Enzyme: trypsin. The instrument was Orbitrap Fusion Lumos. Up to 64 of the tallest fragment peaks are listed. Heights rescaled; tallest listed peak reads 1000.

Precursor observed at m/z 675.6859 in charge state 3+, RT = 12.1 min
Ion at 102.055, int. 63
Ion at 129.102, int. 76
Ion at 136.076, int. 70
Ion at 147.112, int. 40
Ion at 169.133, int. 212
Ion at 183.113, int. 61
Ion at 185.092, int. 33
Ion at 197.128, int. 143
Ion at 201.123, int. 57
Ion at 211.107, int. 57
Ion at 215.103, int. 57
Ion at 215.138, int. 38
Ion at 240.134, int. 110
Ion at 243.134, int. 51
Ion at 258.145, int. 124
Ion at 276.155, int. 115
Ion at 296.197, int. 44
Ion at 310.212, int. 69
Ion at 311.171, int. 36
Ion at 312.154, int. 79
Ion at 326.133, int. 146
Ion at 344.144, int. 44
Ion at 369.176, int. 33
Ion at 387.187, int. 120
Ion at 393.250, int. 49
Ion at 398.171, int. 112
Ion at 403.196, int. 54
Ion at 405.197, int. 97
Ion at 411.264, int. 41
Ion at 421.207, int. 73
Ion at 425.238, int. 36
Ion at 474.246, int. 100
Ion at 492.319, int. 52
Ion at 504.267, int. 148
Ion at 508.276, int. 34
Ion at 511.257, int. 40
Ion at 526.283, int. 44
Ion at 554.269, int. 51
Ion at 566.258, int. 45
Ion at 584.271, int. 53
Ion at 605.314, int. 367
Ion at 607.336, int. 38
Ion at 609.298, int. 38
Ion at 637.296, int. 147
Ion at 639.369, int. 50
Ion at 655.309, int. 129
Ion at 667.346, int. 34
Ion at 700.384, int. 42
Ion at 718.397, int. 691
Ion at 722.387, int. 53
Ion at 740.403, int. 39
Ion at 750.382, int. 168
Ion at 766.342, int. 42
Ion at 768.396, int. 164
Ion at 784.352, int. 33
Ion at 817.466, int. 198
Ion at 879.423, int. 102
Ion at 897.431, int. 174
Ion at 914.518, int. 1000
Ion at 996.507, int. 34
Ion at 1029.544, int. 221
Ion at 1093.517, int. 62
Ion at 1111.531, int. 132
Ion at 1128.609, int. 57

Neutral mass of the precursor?
Neutral mass = 3 × (m/z − 1.00728) = 2024.036 Da.

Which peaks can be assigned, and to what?
147.112,y1
276.155,y2
405.197,y3
504.267,y4
605.314,y5
718.397,y6
817.466,y7
914.518,y8
1029.544,y9
1128.609,y10
258.145,b2
421.207,b3
211.107,b3²⁺
584.271,b4
655.309,b5
768.396,b6
897.431,b7
996.507,b8
1111.531,b9
129.102,y1-H2O
387.187,y3-H2O
700.384,y6-H2O
240.134,b2-H2O
403.196,b3-H2O
566.258,b4-H2O
637.296,b5-H2O
750.382,b6-H2O
879.423,b7-H2O
1093.517,b9-H2O
102.055,a1
169.133,int(PV-CO)
183.113,int(TV-H2O)
197.128,int(PV)
201.123,int(TV)
215.103,int(VD)
215.138,int(LT)
243.134,int(IE)
310.212,int(PVL)
312.154,int(VDP)
326.133,int(EVD-H2O)
344.144,int(EVD)
398.171,int(YYA)
425.238,int(DPVL)
511.257,int(YYAI)
639.369,int(PVLTVE)
136.076,Imm-Y

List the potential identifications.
{"EKYYAIEVDPVLTVEEK": "99%"}

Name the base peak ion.
Ion: y8. m/z: 914.518. Corresponds to the last 8 residues (PVLTVEEK), charge 1+.